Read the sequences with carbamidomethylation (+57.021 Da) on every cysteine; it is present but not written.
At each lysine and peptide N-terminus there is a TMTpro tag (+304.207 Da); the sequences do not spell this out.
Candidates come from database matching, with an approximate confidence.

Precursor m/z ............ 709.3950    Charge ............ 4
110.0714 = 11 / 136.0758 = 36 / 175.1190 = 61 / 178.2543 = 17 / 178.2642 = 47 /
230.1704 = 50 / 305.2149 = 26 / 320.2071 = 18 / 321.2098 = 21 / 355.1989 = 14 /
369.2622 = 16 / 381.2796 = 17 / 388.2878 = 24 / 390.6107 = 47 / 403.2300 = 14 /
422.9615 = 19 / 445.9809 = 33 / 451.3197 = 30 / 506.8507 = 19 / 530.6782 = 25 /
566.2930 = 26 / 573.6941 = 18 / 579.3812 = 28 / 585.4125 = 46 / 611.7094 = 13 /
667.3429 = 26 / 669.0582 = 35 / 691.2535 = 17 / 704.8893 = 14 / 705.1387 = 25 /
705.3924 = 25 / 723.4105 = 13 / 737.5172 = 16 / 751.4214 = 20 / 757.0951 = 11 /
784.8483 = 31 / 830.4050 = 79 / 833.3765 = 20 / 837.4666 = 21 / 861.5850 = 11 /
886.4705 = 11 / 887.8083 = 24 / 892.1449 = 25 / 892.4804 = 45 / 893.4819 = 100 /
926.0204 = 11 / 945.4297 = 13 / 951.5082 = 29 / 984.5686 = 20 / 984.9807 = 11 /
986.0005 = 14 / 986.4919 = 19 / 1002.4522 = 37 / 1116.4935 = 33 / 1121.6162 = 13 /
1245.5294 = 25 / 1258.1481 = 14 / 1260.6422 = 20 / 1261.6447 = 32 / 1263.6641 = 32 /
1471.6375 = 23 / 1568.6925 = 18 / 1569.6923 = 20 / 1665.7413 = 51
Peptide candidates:
1. KKPPPEENGDYTYVER: 99%
Modified residues: only the fixed ones | Elemental formula: C109[13C]21H203N25[15N]6O38 | From protein: Alpha-ketoglutarate-dependent dioxygenase alkB homolog 3 (Alkbh3, Q8K1E6) | Residues: 219-234 | Protein's organism: Mus musculus | Neutral mass: 2833.551 Da
Peak annotations:
ion	m/z
y6	830.4050
y1	175.1190
y14	1665.7413
b2³⁺	390.6107
b2²⁺	585.4125
y8	1002.4522
immonium Y	136.0758
b10³⁺	669.0582
y9	1116.4935
y13²⁺	784.8483
y5	667.3429
y4	566.2930
cleaved tag	305.2149
y10	1245.5294
b6³⁺	530.6782
parent-NH3⁴⁺	705.1387
parent-NH3⁴⁺ iso1	705.3924
y12	1471.6375
y13 iso1	1569.6923
y14²⁺	833.3765
b3³⁺	422.9615
y13	1568.6925
b7³⁺	573.6941
b1²⁺	369.2622
b1	737.5172
parent-H2O⁴⁺	704.8893
y3	403.2300
b8³⁺	611.7094
b11³⁺	723.4105
y7	945.4297
b12³⁺	757.0951

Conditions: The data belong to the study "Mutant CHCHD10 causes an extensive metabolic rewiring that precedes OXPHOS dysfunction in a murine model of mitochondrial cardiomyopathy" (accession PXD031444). The sample was sourced from Mus musculus. Heart tissue was minced, homogenized and lysed in 9 M urea, 50 mM Tris pH 8 with phosphatase and protease inhibitors. LC-MS/MS was run on an Orbitrap Fusion Lumos. Sample details: material: heart. Protease used: trypsin. Data were collected with HCD fragmentation on Orbitrap Fusion Lumos.